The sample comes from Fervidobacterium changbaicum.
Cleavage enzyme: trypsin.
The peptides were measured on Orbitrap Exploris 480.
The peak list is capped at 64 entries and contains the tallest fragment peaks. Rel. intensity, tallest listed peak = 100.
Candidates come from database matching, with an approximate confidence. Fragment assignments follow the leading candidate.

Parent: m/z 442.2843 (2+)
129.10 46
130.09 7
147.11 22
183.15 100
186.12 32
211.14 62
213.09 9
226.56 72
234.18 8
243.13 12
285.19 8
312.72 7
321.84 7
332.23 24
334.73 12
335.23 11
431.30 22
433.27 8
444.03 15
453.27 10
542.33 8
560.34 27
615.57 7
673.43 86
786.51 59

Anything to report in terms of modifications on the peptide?
No, none to report.

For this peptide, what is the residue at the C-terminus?
K, that is, lysine.

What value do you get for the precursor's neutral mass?
882.554 Da, calculated as (m/z − 1.00728) × 2.

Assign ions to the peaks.
* 129.10 = y1-H2O+
* 130.09 = y1-NH3+
* 147.11 = y1+
* 183.15 = a2+
* 186.12 = internal GK
* 211.14 = b2+
* 243.13 = internal LE
* 332.23 = y3+
* 431.30 = y4+
* 433.27 = prec-H2O++
* 453.27 = b4+
* 542.33 = y5-H2O+
* 560.34 = y5+
* 673.43 = y6+
* 786.51 = y7+

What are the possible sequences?
PLLEVGKK
Est. probability: 99%

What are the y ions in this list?
y1, y3, y4, y5, y6 and y7.

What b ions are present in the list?
b2 and b4.

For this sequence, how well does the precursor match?
m/z calculated: 442.2842. Resulting error: +0.2 ppm.

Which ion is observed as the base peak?
What appears at m/z 183.15 is a2+, namely the first 2 residues (PL), charge 1+, minus CO.